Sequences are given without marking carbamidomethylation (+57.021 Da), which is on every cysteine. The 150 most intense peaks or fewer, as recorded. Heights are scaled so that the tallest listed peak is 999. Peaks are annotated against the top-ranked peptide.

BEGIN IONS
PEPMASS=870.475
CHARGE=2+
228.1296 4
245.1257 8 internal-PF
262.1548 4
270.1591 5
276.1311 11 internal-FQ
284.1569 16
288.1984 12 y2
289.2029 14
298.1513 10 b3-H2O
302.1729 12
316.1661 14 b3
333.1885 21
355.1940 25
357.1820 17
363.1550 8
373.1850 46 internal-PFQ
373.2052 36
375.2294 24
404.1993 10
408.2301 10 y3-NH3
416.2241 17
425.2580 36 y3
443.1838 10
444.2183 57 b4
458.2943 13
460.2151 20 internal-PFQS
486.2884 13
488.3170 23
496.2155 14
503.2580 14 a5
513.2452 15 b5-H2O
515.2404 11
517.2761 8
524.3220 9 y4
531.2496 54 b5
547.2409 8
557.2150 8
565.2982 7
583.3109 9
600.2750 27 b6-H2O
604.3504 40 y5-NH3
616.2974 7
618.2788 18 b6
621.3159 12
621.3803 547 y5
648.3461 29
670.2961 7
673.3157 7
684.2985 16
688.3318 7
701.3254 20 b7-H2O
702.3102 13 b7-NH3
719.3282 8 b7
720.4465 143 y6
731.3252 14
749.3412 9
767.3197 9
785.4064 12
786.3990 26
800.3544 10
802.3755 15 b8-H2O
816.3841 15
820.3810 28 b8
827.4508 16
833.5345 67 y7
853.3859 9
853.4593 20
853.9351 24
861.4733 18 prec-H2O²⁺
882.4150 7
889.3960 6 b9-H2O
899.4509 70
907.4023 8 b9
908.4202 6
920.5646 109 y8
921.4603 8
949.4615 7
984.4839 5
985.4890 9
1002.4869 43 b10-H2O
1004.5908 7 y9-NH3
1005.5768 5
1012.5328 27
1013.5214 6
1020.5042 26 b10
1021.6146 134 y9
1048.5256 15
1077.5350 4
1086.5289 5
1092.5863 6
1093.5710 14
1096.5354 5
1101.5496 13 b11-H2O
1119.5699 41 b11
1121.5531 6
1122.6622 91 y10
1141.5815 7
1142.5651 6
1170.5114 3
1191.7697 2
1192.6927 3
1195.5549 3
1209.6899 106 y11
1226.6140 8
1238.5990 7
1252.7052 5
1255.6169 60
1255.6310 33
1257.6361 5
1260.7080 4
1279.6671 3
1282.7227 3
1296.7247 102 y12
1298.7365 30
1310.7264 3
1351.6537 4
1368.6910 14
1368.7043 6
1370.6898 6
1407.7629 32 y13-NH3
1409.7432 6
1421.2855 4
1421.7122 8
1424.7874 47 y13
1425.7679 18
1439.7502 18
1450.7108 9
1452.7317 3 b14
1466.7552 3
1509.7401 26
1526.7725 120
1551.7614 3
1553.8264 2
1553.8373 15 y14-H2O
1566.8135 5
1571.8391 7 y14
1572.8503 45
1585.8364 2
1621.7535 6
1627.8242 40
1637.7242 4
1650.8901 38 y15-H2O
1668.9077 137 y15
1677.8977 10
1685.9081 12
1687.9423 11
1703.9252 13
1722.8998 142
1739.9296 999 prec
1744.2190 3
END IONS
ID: APFQSSTTSLVPVHLR
Est. probability: 0.99
Also possible: none
Mods: none
Elemental formula: C78H126N22O23
Theoretical neutral mass: 1738.9366 Da
Explained intensity: 68%
Backbone bonds with an ion: 14 of 15
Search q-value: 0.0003
Protein match: Protein MENT (Ment, Q569E4)
Measured neutral mass: 1738.935 Da

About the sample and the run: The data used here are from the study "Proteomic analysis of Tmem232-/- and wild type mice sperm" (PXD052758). This sample is of Mus musculus origin. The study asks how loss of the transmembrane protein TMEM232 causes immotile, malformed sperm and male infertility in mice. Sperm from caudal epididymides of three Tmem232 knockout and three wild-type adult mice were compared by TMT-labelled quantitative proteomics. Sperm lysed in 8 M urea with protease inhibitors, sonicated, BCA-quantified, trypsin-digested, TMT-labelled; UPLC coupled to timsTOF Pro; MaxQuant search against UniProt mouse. Sample details: material: sperm from caudal epididymis; time: 8 weeks old; multiplexed genotypes: Tmem232 knockout and wild type. Protease: trypsin. The measurements were made on timsTOF Pro. The software merged each recognised isotope cluster into one peak at charge 1.